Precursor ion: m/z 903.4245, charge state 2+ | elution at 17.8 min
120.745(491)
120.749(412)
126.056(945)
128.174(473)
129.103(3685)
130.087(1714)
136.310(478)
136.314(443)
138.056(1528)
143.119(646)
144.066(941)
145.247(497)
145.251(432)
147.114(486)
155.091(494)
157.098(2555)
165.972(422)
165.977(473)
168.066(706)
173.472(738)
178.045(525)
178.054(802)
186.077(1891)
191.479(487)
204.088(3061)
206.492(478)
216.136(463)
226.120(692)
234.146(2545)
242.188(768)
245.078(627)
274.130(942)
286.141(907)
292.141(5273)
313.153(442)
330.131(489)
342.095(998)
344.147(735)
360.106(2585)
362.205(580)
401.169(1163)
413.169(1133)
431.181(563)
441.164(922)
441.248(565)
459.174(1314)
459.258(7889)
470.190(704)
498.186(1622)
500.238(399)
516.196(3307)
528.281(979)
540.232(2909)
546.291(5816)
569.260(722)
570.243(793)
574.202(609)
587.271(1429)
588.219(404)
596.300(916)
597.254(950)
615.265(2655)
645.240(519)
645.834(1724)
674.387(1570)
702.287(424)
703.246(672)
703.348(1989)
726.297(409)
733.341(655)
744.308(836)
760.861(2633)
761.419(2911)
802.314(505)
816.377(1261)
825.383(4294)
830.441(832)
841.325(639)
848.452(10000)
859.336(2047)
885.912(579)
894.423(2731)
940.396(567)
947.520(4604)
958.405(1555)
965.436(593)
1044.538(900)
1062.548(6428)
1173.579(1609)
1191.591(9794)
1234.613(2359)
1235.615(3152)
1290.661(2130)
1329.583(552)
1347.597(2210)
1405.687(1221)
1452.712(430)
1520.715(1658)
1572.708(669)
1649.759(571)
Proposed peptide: GVEDDVEDVSSKSPQSK [0.99]
PTMs: none; Monoisotopic mass: 1804.8327 Da; Share of listed intensity explained: 73%; Species: Kuenenia stuttgartiensis; Neutral mass: 1804.834 Da; Order not fixed by the main ion series: G1-V2
Fragment ions:
ion	m/z
y8	848.452
y11	1191.591
y4	459.258
y10	1062.548
y5	546.291
y9	947.520
y15 2+	825.383
a2	129.103
b5	516.196
y7	761.419
p-H2O 2+	894.423
b6	615.265
y14 2+	760.861
EDD internal	360.106
b2	157.098
y2	234.146
b13	1347.597
y12	1290.661
b8	859.336
y13 2+	703.348
y12 2+	645.834
y1-NH3	130.087
y14	1520.715
b5-H2O	498.186
y11-H2O	1173.579
y6	674.387
b9	958.405
a6	587.271
VEDD internal	459.174
y15-H2O 2+	816.377
y13	1405.687
b4	401.169
EDD-H2O internal	342.095
y5-H2O	528.281
b6-H2O	597.254
y11 2+	596.300
b3	286.141
y10-H2O	1044.538
b7	744.308
y8-H2O	830.441
VED internal	344.147
PQ internal	226.120
b15	1572.708
b8-H2O	841.325
ED internal	245.078
y3	362.205
y15	1649.759
b9-H2O	940.396
y4-H2O	441.248
EDVS internal	431.181
b13-H2O	1329.583
DDV internal	330.131
y1	147.114
y2-H2O	216.136
SPQ internal	313.153
b7-H2O	726.297

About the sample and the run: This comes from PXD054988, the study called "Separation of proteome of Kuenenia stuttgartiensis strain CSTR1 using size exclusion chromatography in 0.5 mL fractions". The origin of the sample is Candidatus Kuenenia stuttgartensis. Experimental condition: run type: fraction series; strain: CSTR1; material: cell extract; extract: size exclusion fraction F3 (0.5 mL); fraction: F3. Protein digestion was performed with trypsin. Tandem mass spectra were obtained on Orbitrap Fusion by means of HCD fragmentation.